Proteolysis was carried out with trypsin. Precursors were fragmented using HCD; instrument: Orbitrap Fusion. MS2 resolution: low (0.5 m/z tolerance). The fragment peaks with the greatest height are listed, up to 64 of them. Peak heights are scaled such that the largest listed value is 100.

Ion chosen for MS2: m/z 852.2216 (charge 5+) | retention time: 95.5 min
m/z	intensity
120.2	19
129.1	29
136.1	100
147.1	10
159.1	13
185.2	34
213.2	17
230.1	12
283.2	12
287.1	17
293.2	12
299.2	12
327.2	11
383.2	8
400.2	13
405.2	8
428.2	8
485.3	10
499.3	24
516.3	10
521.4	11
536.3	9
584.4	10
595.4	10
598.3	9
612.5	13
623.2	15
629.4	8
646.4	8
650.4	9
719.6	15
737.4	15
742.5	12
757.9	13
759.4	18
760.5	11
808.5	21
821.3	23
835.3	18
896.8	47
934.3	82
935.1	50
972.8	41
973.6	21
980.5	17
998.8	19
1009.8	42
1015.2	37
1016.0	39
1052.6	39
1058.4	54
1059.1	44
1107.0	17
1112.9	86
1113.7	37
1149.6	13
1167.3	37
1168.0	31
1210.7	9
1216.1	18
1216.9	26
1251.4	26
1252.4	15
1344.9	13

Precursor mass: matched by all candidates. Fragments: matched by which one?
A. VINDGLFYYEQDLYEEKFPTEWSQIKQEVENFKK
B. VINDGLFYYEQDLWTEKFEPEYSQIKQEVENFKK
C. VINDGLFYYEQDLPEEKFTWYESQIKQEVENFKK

(B)
b and y ions that find a matching peak: 18 for A, 22 for B and 18 for C.

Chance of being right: 99%
Interpreted peaks: 136.1 = Imm-Y | 1112.9 = y26(3+) | 934.3 = y22(3+) or y15(2+) | 1058.4 = y25(3+) or b17(2+) | 896.8 = y21(3+) | 972.8 = y23(3+) | 1167.3 = y27(3+) | 1015.2 = y24(3+) | 185.2 = a2 | 129.1 = y1-H2O | 1251.4 = y20(2+) | 499.3 = b5 | 821.3 = y13(2+) | 998.8 = y16(2+) | 120.2 = Imm-F | 759.4 = b7 | 1216.1 = y28(3+) | 213.2 = b2 | 757.9 = y18(3+) | 612.5 = b6 | 1149.6 = y9 | 159.1 = Imm-W | 299.2 = a3 | 327.2 = b3 | 760.5 = b7 M+1 | 147.1 = y1 | 595.4 = b6-NH3 | 584.4 = a6 | 536.3 = y4 | 405.2 = y3-NH3